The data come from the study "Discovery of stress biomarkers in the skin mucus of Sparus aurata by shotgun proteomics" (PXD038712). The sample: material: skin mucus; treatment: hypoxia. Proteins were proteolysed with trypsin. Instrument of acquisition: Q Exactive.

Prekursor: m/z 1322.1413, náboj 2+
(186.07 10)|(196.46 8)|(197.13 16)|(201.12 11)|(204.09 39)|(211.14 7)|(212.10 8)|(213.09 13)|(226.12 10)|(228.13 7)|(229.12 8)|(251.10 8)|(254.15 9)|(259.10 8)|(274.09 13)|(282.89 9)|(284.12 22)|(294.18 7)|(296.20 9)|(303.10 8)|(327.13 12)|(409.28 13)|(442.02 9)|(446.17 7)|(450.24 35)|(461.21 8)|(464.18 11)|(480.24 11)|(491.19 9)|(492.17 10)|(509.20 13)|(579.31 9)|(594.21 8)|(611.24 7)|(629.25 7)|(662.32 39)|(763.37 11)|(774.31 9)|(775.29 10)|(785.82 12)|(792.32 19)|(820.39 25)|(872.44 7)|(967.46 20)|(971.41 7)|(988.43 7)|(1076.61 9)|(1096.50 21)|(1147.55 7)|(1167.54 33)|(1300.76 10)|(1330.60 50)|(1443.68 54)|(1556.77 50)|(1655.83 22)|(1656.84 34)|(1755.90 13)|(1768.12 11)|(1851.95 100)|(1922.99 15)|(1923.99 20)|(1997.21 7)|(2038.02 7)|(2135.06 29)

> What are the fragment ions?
{"y3 +FQR": 450.24, "y5 +PD": 662.32, "y6 +T": 763.37, "y7 +G": 820.39, "y8 +F": 967.46, "y9 +E": 1096.50, "y10 +A": 1167.54, "y11 +Y": 1330.60, "y12 +L": 1443.68, "y13 +I": 1556.77, "y14 +V": 1655.83, "y16 +PV": 1851.95, "y17 +A": 1922.99, "y18 +D": 2038.02, "y19 +P": 2135.06, "b2 +YS": 251.10, "b5 +GSN": 509.20, "b8 +PDA": 792.32, "b10 +PV": 988.43, "b5-H2O": 491.19, "b5-NH3": 492.17, "b8-H2O": 774.31, "b8-NH3": 775.29, "b10-NH3": 971.41, "int PV": 197.13, "int NP": 212.10, "int PD": 213.09, "int GSN": 259.10, "int PDA": 284.12, "int PVV": 296.20, "int NPD": 327.13, "int PVVI": 409.28, "int PDAPV": 480.24, "int PDAPVV": 579.31, "y14+i": 1656.84, "y17+i": 1923.99}

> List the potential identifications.
#1 YSGSNPDAPVVILYAEFGTPDFQR	0.99

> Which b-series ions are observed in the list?
b2, b5, b8 and b10.

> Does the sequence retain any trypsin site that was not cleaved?
No, none.

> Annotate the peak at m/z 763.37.
The peak at m/z 763.37 comes from y6, that is, the last 6 residues (TPDFQR), charge 1+.

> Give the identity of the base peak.
mz=1851.95; ion=y16; description=the last 16 residues (PVVILYAEFGTPDFQR), charge 1+